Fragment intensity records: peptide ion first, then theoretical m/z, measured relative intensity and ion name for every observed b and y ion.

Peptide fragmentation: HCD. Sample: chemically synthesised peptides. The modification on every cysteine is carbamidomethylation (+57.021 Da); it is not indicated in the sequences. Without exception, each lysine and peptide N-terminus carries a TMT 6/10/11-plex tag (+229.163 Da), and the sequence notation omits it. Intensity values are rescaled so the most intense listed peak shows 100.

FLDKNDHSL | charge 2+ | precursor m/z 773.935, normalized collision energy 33
- {110.071, 3} <immonium H>
- {356.193, 8} <y3>
- {377.239, 7} <b1>
- {490.323, 8} <b2>
- {538.829, 3} <b5²⁺>
- {596.342, 100} <b6²⁺>
- {605.350, 20} <b3>
- {664.872, 29} <b7²⁺>
- {708.388, 40} <b8²⁺>
- {942.521, 12} <y6>
- {1057.548, 3} <y7>
- {1170.632, 4} <y8>
- {1191.677, 8} <b6>

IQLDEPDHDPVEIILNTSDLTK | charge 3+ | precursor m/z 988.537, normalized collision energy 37
- {343.254, 12} <b1>
- {376.276, 23} <y1>
- {471.313, 9} <b2>
- {477.323, 16} <y2>
- {584.397, 5} <b3>
- {589.306, 12} <b8²⁺>
- {590.407, 23} <y3>
- {646.820, 100} <b9²⁺>
- {695.346, 17} <b10²⁺>
- {699.424, 36} <b4>
- {705.434, 8} <y4>
- {744.880, 20} <b11²⁺>
- {792.466, 15} <y5>
- {809.402, 49} <b12²⁺>
- {828.466, 31} <b5>
- {865.944, 16} <b13²⁺>
- {893.514, 15} <y6>
- {922.486, 4} <b14²⁺>
- {925.519, 1} <b6>
- {1007.557, 23} <y7>
- {1040.546, 27} <b7>
- {1120.641, 22} <y8>
- {1177.605, 6} <b8>
- {1233.725, 11} <y9>
- {1292.632, 18} <b9>
- {1346.809, 5} <y10>
- {1475.852, 3} <y11>
- {1671.973, 3} <y13>

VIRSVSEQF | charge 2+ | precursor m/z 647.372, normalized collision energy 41
- {166.086, 52} <y1>
- {294.145, 11} <y2>
- {329.239, 90} <b1>
- {343.232, 21} <b4²⁺>
- {392.766, 8} <b5²⁺>
- {436.282, 21} <b6²⁺>
- {442.323, 50} <b2>
- {500.803, 100} <b7²⁺>
- {564.832, 42} <b8²⁺>
- {598.424, 11} <b3>
- {685.456, 8} <b4>
- {784.524, 5} <b5>
- {852.421, 8} <y7>
- {871.556, 8} <b6>
- {965.505, 32} <y8>
- {1000.599, 29} <b7>
- {1128.657, 5} <b8>